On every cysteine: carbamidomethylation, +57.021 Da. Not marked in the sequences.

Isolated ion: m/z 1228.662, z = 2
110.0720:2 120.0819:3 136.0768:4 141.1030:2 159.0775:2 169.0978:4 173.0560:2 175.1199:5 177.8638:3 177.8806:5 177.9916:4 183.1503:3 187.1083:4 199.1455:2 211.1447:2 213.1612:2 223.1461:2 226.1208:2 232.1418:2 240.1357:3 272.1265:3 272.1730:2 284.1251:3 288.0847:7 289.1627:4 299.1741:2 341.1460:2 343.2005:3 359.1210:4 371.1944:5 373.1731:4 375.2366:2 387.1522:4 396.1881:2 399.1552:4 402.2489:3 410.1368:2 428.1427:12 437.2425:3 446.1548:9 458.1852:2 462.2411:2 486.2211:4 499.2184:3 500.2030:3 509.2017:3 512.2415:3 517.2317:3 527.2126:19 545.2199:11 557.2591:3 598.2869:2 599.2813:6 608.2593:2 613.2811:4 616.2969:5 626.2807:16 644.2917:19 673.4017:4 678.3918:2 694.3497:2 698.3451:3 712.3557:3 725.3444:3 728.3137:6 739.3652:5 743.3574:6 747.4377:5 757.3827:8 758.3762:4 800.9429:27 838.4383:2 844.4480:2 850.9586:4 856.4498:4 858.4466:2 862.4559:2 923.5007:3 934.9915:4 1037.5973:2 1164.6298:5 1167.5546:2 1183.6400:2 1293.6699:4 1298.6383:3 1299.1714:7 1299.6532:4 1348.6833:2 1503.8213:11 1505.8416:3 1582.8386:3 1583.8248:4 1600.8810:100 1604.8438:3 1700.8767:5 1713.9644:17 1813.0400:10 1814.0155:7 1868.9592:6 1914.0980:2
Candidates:
1. VSADGDVVLPPLEQLSYSALLGGR: high
Formula: C109H178N28O36; Explained intensity: 62%; Cleavages seen: 15 of 23; From protein: Acyl-coenzyme A oxidase (POX1-3, Q5AJD9); Neutral mass: 2455.309 Da
What each peak is:
imm(Y) 136.08
int SA 159.08
b(2)-H2O 169.10
int DG 173.06
y(1) 175.12
int LP-CO 183.15
b(2) 187.11
int VV 199.15
int LP 211.14
int VL 213.16
y(2) 232.14
b(3)-H2O 240.14
int GDV 272.13
int DGD 288.08
y(3) 289.16
int ADGD 359.12
int LEQ 371.19
b(4) 373.17
int DGDV 387.15
y(4) 402.25
int PPLE 437.24
a(6) 517.23
b(6)-H2O 527.21
b(6) 545.22
a(7) 616.30
b(7)-H2O 626.28
b(7) 644.29
y(7) 673.40
b(8)-H2O 725.34
b(8) 743.36
y(15) 2+ 800.94
b(9)-H2O 838.44
b(9) 856.45
y(9) 923.50
y(11) 1164.63
y(12) 1293.67
y(14) 1503.82
y(15) 1600.88
y(16) 1713.96
y(17) 1813.04

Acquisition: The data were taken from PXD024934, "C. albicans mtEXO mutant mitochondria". Sampled organism(s): Candida albicans. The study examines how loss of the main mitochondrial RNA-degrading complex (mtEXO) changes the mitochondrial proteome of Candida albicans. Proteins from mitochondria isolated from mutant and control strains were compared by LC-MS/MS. Sample conditions: material: isolated mitochondria; extract: FASP trypsin digest. Proteolysis: trypsin. For these measurements the instrument was LTQ Orbitrap Elite and fragmentation was done by HCD.